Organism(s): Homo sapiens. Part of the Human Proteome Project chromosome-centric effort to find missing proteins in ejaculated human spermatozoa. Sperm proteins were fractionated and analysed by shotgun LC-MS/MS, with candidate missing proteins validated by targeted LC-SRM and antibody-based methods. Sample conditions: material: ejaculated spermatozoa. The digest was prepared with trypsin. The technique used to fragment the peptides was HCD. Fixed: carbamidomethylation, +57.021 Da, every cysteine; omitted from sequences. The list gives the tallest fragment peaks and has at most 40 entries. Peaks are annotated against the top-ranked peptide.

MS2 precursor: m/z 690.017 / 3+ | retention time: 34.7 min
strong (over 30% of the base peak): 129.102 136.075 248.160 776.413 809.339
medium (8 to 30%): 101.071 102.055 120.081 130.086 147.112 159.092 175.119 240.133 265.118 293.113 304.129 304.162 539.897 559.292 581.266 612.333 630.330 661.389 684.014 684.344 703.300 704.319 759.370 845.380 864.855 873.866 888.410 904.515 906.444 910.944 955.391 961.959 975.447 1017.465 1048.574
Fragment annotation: y1 147.112; y2 248.160; y6 661.389; y7 776.413; y8 904.515; y11++ 612.333; y16++ 906.444; b7 845.380; b9 1017.465; b16++ 910.944; y1-H2O 129.102; y1-NH3 130.086; y17-NH3++ 961.959; b2-NH3 240.133; b2-H2O++ 120.081; precursor-H2O+++ 684.014; precursor-NH3+++ 684.344; imm Q 101.071
Proposed sequence: KQCDVVDTAFKN[Deamidated]GLKDTK
Conf.: 0.90
Modifications: deamidation on N12
Elemental formula: C88H146N24O31S
Theoretical neutral mass: 2067.0307 Da
Intensity explained: 46%
Bonds covered: 8 of 17
Order not fixed by the main ion series: K1-Q2, C3-D7, T8-A9, G13-D16